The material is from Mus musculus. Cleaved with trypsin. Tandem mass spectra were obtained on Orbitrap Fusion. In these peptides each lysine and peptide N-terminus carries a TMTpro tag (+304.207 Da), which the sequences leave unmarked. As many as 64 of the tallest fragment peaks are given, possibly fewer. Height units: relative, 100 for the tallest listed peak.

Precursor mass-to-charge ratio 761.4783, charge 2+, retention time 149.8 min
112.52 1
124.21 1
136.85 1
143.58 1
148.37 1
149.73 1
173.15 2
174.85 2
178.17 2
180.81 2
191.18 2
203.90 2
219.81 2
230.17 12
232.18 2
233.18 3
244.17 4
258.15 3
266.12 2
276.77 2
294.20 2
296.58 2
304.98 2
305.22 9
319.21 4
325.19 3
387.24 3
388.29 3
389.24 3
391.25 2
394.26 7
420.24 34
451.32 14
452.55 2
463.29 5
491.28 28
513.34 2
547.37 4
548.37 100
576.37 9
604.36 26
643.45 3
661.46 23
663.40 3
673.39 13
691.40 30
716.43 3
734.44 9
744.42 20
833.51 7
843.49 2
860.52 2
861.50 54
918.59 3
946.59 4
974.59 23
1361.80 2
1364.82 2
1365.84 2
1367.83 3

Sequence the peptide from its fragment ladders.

The neutral mass calculated from the precursor m/z 761.4783 and charge 2+ is 1520.942 Da.

Stepping through the y ions from the C-terminus, beginning from water plus a proton (19.018):
y1 451.32: +432.30 = K(+304.21)
y2 548.37: +97.05 = P
y3 661.46: +113.09 = L/I
y? 918.59: +257.13 = a gap consistent with A + W, or R + T
Subtracting the last y ion from MH+: 603.36 = a gap consistent with L/I + W, after taking off the terminal +304.21

b ions in order from the N-terminus, measured from a proton (1.007):
b1 420.24: +419.23 = D with the terminal +304.21
b2 491.28: +71.04 = A
b3 604.36: +113.08 = L/I
b4 691.40: +87.04 = S
b6 861.50: +170.10 = a gap consistent with A + V, or G + L/I
b7 974.59: +113.09 = L/I
Remaining mass between the last b ion and MH+ - H2O: 529.35 = a gap consistent with K(+304.21) + P

The steps fix DALS[gap 170.10]LPK, where a mass stands for residues that they leave open. L stands for leucine or isoleucine, which have the same mass.

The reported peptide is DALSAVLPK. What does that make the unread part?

- AV: calculated 170.106, observed 170.10
Whole peptide: calculated 1520.942 Da, measured 1520.942.

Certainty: 0.99
Ion assignments: y1 +K (451.32); y2 +P (548.37); y3 +L (661.46); y6 +SAV (918.59); b1 +D (420.24); b2 +A (491.28); b3 +L (604.36); b4 +S (691.40); b6 +AV (861.50); b7 +L (974.59); y3-H2O (643.45); b4-H2O (673.39); b5-H2O (744.42); b6-H2O (843.49); a2 (463.29); a3 (576.37); a4 (663.40); a6 (833.51); a7 (946.59); SAV internal (258.15); whole tag (305.22)